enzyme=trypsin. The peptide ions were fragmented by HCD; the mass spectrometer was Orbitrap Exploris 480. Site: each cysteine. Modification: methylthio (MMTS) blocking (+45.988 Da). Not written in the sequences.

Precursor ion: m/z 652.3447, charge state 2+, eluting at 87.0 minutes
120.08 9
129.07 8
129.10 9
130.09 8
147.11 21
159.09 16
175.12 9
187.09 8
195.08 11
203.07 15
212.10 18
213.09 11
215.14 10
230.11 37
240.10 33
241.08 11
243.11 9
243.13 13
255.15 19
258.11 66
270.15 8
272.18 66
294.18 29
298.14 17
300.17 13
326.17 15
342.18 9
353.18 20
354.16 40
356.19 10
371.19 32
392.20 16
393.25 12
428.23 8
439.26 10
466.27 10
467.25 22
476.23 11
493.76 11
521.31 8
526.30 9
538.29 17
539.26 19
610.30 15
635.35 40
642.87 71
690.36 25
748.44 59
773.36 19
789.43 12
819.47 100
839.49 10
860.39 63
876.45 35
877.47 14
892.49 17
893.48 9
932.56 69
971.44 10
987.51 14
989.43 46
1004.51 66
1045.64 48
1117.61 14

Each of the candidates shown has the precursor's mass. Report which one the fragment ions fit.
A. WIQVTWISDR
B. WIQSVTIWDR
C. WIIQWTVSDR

Selected: B, WIQSVTIWDR.

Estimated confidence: high
Marked peaks:
ion	m/z
immonium W	159.09
y1	175.12
a2	272.18
b2	300.17
b3	428.23
y3	476.23
y8-H2O²⁺	493.76
y5	690.36
y6	789.43
y7	876.45
y8	1004.51
y9	1117.61
Likely co-fragmented peptide: QEILAINQVFK, charge 2, m/z 651.88; its peaks: y1 147.11, b2 258.11, y2 294.18, b3 371.19, y3 393.25, y4 521.31, y5 635.35, y6 748.44, y7 819.47, y8 932.56, y9 1045.64